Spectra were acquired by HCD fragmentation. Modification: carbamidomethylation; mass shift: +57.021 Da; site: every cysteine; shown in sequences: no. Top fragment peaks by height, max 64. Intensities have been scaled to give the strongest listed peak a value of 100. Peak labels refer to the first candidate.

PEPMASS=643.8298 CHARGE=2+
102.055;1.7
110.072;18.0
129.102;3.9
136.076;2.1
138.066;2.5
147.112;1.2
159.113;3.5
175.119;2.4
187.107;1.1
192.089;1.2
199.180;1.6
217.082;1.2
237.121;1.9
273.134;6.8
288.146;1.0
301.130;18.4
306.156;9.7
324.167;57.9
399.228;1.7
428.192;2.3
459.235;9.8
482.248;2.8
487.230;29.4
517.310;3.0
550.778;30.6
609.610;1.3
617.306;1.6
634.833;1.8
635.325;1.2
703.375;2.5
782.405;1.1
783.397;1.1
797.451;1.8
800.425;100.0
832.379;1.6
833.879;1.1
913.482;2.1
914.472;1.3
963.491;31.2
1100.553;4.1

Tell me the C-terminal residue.
That is arginine (R).

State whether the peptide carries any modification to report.
None to report.

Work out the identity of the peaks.
800.425 y8; 324.167 b3; 963.491 y9; 550.778 y10^2; 487.230 b4; 301.130 int HY; 110.072 Imm-H; 459.235 a4; 306.156 b3-H2O; 273.134 int HY-CO; 1100.553 y10; 159.113 a2; 517.310 y5; 482.248 y9^2; 703.375 y7; 175.119 y1; 136.076 Imm-Y; 102.055 Imm-E; 783.397 y8-NH3; 187.107 b2

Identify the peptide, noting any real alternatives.
SVHYPGEAVATR
ID confidence: 0.99